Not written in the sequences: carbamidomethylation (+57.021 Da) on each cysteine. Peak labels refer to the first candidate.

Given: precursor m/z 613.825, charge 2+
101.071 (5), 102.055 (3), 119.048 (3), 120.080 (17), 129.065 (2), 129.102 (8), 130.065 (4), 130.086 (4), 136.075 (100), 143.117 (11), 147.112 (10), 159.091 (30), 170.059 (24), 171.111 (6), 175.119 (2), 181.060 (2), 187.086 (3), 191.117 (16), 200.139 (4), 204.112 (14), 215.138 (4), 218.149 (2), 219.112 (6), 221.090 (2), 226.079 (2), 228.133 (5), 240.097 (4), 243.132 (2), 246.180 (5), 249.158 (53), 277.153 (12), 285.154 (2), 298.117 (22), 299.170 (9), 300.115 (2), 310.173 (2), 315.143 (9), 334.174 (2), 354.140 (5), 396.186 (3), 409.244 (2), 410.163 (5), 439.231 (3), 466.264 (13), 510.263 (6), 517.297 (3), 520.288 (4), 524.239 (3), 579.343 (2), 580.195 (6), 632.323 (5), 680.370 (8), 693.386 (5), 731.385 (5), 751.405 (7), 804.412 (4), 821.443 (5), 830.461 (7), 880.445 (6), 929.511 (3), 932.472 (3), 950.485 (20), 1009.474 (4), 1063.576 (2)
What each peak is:
147.112,y1
246.180,y2
409.244,y3
466.264,y4
579.343,y5
693.386,y6
821.443,y7
950.485,y8
1063.576,y9
277.153,b2
129.102,y1-H2O
130.086,y1-NH3
804.412,y7-NH3
932.472,y8-H2O
249.158,a2
143.117,internal LG-CO
171.111,internal LG
200.139,internal NL-CO
215.138,internal LE-CO
221.090,internal GY
228.133,internal NL
243.132,internal LE
285.154,internal NLG
334.174,internal LGY
101.071,imm. Q
102.055,imm. E
136.075,imm. Y
Best match: YLEQNLGYVK 99%
PTMs: none
Formula: C57H87N13O17
Calculated mass: 1225.6343 Da
Explained intensity: 53%
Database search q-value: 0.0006
Precursor neutral mass: 1225.635 Da
Order not shown by the fragments: none

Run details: Digestion of the proteins employed trypsin. Mass spectrometer: Q Exactive. Note that fragments of known charge are reported as if singly charged.